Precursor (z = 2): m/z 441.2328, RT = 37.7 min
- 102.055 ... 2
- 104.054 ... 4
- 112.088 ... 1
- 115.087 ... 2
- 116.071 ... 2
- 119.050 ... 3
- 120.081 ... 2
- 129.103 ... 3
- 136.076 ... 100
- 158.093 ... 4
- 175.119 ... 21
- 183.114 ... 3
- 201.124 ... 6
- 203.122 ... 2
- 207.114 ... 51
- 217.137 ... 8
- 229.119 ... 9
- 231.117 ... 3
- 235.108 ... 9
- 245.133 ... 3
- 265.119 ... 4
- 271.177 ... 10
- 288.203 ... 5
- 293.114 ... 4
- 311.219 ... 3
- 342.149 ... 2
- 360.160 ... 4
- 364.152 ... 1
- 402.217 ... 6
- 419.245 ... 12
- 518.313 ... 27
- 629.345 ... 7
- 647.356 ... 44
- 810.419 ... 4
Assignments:
y1 175.119
y2 288.203
y3 419.245
y4 518.313
y5 647.356
y6 810.419
b2 235.108
b3 364.152
y1-NH3 158.093
y2-NH3 271.177
y3-NH3 402.217
y5-H2O 629.345
a2 207.114
EV-CO internal 201.124
VM-CO internal 203.122
MI-CO internal 217.137
EV internal 229.119
VM internal 231.117
MI internal 245.133
YE-CO internal 265.119
YE internal 293.114
EVM-H2O internal 342.149
EVM internal 360.160
E immonium 102.055
M immonium 104.054
R-NH3 immonium 112.088
Y immonium 136.076
Proposed peptides: {"AYEVMIR": "almost certain"}
Modified residues: none | Formula: C39H64N10O11S | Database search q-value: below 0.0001 | Neutral mass: 880.451 Da | Residues the ladder does not order: none

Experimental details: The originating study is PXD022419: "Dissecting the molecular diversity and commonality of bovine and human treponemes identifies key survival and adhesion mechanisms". Sample details: material: cell pellet. The digestion used trypsin. Acquisition instrument: Q Exactive.